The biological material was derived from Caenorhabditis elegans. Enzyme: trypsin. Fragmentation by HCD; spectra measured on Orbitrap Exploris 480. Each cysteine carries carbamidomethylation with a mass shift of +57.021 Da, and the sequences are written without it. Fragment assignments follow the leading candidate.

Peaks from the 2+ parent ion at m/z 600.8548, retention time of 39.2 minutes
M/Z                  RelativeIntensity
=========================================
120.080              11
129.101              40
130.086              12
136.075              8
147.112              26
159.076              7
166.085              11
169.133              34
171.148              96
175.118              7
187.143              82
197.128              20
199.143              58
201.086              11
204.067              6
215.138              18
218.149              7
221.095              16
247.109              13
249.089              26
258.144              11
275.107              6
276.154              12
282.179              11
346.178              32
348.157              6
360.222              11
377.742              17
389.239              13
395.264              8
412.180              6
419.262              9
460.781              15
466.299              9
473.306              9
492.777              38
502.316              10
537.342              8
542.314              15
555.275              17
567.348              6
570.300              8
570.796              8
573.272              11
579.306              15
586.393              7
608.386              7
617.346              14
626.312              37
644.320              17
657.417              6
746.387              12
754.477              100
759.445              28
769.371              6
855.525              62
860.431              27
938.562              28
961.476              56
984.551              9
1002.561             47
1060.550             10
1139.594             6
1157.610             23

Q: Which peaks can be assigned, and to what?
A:
147.112  y1+
218.149  y2+
360.222  y4+
473.306  y5+
586.393  y6+
754.477  y8+
377.742  y8++
855.525  y9+
1002.561  y10+
199.143  b2+
346.178  b3+
129.101  y1-H2O+
130.086  y1-NH3+
419.262  y9-H2O++
938.562  y10-CH4SO+
984.551  y10-H2O+
492.777  y10-H2O++
542.314  y11-H2O++
282.179  b3-CH4SO+
171.148  a2+
221.095  internal-M[Oxidation]T-CO
247.109  internal-VM[Oxidation]
249.089  internal-M[Oxidation]T
348.157  internal-VM[Oxidation]T
395.264  internal-PALL
466.299  internal-PALLA

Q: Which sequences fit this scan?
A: VVM[Oxidation]TPALLAAAK, 0.99

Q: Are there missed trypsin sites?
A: It has none.